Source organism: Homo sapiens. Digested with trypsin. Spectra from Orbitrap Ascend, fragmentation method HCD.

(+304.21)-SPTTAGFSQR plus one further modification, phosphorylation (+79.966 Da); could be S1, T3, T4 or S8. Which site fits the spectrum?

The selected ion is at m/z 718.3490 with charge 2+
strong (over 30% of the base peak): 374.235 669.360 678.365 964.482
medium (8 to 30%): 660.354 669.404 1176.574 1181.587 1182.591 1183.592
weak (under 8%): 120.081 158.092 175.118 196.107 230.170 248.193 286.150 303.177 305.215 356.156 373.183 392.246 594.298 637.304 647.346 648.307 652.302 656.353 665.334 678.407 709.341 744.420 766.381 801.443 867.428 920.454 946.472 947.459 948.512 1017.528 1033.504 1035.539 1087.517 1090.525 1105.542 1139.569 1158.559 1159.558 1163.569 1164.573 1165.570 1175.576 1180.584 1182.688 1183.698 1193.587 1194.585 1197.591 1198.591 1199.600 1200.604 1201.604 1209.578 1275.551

y_8 at 867.428 and y_9 at 964.482 can be matched with the modification on S1, but not with it on T3. The ions y_7 at 766.381, y_8 at 867.428 and y_9 at 964.482 fit S1 and not T4. The observation of y_5 at 594.298, y_6 at 665.334 and y_9 at 964.482 is consistent with S1 and inconsistent with S8. The site turns out to be S1: (+304.21)-S(+79.97)PTTAGFSQR.

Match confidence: 0.99
Peak assignments:
m/z 120.08: Imm-F
m/z 158.09: y_1-NH3
m/z 175.12: y_1
m/z 286.15: y_2-NH3
m/z 303.18: y_2
m/z 305.22: whole tag
m/z 373.18: y_3-NH3
m/z 594.30: y_5
m/z 648.31: y_6-NH3
m/z 652.30: b_3-H2O
m/z 665.33: y_6
m/z 669.36: precursor-H3PO4++
m/z 709.34: precursor-H2O++
m/z 744.42: b_5-H3PO4
m/z 766.38: y_7
m/z 801.44: b_6-H3PO4
m/z 867.43: y_8
m/z 946.47: y_9-H2O
m/z 947.46: y_9-NH3
m/z 948.51: b_7-H3PO4
m/z 964.48: y_9
m/z 1035.54: b_8-H3PO4